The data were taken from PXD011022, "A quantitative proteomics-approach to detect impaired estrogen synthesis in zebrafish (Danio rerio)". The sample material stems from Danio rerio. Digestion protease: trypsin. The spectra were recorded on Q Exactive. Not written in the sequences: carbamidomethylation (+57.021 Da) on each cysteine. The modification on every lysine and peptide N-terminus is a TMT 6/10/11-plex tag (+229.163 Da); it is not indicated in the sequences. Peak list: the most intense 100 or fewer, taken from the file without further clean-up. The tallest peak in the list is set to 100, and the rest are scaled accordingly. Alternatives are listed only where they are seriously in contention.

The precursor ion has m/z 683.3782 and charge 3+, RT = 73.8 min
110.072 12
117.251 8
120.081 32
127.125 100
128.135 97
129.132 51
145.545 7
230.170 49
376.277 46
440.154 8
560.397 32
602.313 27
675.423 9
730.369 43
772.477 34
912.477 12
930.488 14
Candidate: WGEQISFAQPDALK
Reliability: 99%
Mods: only the fixed ones
Formula: C89[13C]8H148N20[15N]2O26
Calculated monoisotopic mass: 2047.1144 Da
Error: -0.8 ppm
Cleavages seen: 7 of 13
Protein's organism: Danio rerio
Observed mass: 2047.113 Da
Order not fixed by the main ion series: W1-E3, I5-S6, F7-Q9, A12-L13
Assigned peaks:
- F immonium, 120.08
- reporter, 127.13
- reporter, 128.14
- reporter, 129.13
- intact tag, 230.17
- y1, 376.28
- y3, 560.40
- b3, 602.31
- y4, 675.42
- b4, 730.37
- y5, 772.48
- b6-H2O, 912.48
- b6, 930.49